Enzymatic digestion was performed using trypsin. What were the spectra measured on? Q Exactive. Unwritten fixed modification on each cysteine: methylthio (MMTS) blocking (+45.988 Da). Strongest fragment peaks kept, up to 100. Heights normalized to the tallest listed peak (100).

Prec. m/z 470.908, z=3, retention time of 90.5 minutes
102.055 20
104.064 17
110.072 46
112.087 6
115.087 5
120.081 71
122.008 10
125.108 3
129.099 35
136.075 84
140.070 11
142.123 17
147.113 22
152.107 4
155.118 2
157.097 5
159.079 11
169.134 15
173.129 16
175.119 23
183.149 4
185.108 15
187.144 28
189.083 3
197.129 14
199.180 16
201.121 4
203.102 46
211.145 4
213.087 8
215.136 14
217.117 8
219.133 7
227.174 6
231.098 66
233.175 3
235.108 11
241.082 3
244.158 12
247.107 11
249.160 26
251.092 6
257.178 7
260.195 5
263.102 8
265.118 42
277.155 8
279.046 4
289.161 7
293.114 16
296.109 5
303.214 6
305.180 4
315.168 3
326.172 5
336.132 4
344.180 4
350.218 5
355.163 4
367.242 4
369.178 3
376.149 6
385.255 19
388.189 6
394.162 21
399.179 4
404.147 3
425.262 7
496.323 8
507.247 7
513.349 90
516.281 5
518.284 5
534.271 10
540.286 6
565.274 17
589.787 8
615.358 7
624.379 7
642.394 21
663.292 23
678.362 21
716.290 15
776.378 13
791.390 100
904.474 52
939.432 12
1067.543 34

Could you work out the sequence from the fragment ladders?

The precursor ion (m/z 470.908, charge 3+) has a neutral mass of 1409.702 Da.

We read the y series from the C-terminus, starting from water plus a proton (19.018):
y1 147.113: +128.095 = K
y2 303.214: +156.101 = R
y4 513.349: +210.135 = tentatively L/I + P, order unknown
y5 642.394: +129.045 = E
y6 791.390: +148.996 = C(+45.99)
y7 904.474: +113.084 = L/I
y8 1067.543: +163.069 = Y
Gap from the last y ion to MH+: 343.17 = an open gap

b series, reading in from the N-terminus, initial value a proton (1.007):
b2 215.136: +214.129 = tentatively L/I + T, order unknown
b3 344.180: +129.044 = E
b4 507.247: +163.067 = Y

Reading, N- to C-terminus: [214.129]EYLCE[210.135]RK (unresolved stretches are given as masses). L = Leu or Ile.

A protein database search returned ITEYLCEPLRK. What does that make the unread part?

214.129 = IT (calculated 214.132)
210.135 = PL (calculated 210.137)
The whole peptide comes to 1409.705 Da, against 1409.702 measured.

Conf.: 0.99
Ions assigned: E immonium (102.055) | R-NH3 immonium (112.087) | Y immonium (136.075) | y1 (147.113) | a2 (187.144) | b2-H2O (197.129) | b2 (215.136) | y4 2+ (257.178) | y2 (303.214) | b3-H2O (326.172) | b3 (344.180) | int PLR (367.242) | int TEY-H2O (376.149) | int TEY (394.162) | y4-NH3 (496.323) | b4 (507.247) | y4 (513.349) | y8 2+ (534.271) | y9-H2O 2+ (589.787) | y5-H2O (624.379) | y5 (642.394) | y6 (791.390) | y7 (904.474) | y8 (1067.543)